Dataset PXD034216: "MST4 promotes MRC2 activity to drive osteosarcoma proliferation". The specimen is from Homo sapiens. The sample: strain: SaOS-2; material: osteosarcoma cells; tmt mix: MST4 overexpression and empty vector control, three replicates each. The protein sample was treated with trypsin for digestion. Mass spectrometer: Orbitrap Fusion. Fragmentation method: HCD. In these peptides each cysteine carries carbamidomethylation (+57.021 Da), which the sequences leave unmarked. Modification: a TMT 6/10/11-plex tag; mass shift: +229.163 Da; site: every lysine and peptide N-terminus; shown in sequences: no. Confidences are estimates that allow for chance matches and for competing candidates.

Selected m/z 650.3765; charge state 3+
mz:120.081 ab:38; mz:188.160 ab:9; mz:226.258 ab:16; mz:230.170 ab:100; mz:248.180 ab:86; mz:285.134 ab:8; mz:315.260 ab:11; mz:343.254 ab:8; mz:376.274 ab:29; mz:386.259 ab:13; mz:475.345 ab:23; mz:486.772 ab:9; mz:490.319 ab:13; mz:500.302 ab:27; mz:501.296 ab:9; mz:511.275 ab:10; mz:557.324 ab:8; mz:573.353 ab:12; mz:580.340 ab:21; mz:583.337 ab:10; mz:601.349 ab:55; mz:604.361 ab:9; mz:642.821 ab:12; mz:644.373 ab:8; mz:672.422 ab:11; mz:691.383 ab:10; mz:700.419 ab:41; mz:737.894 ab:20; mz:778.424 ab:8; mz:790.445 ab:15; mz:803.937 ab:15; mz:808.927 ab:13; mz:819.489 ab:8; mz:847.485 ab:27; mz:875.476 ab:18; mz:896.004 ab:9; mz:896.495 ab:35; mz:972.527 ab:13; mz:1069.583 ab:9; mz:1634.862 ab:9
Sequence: LGASEKDAEDVK (fairly confident, 90%)
PTMs: only the fixed ones | Chemical formula: C76[13C]12H148N17[15N]3O28 | Theoretical neutral mass: 1948.1086 Da | Mass error: -0.5 ppm | Share of listed intensity explained: 32% | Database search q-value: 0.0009 | Protein: Serine/threonine-protein kinase N2 (PKN2, Q16513) | Location: 900-911 | Protein's organism: Homo sapiens | Neutral mass: 1948.108 Da
Explained peaks:
mz:120.081 ab:38 = ?; mz:188.160 ab:9 = ?; mz:226.258 ab:16 = ?; mz:230.170 ab:100 = tag ion; mz:248.180 ab:86 = ?; mz:285.134 ab:8 = ?; mz:315.260 ab:11 = a1; mz:343.254 ab:8 = b1; mz:376.274 ab:29 = y1; mz:386.259 ab:13 = ?; mz:475.345 ab:23 = y2; mz:486.772 ab:9 = ?; mz:490.319 ab:13 = ?; mz:500.302 ab:27 = ?; mz:501.296 ab:9 = ?; mz:511.275 ab:10 = ?; mz:557.324 ab:8 = ?; mz:573.353 ab:12 = ?; mz:580.340 ab:21 = b7^2; mz:583.337 ab:10 = ?; mz:601.349 ab:55 = ?; mz:604.361 ab:9 = ?; mz:642.821 ab:12 = ?; mz:644.373 ab:8 = p-18^3; mz:672.422 ab:11 = ?; mz:691.383 ab:10 = ?; mz:700.419 ab:41 = ?; mz:737.894 ab:20 = b10^2; mz:778.424 ab:8 = b11-18^2; mz:790.445 ab:15 = y5; mz:803.937 ab:15 = y11^2; mz:808.927 ab:13 = ?; mz:819.489 ab:8 = ?; mz:847.485 ab:27 = ?; mz:875.476 ab:18 = ?; mz:896.004 ab:9 = ?; mz:896.495 ab:35 = ?; mz:972.527 ab:13 = ?; mz:1069.583 ab:9 = ?; mz:1634.862 ab:9 = ?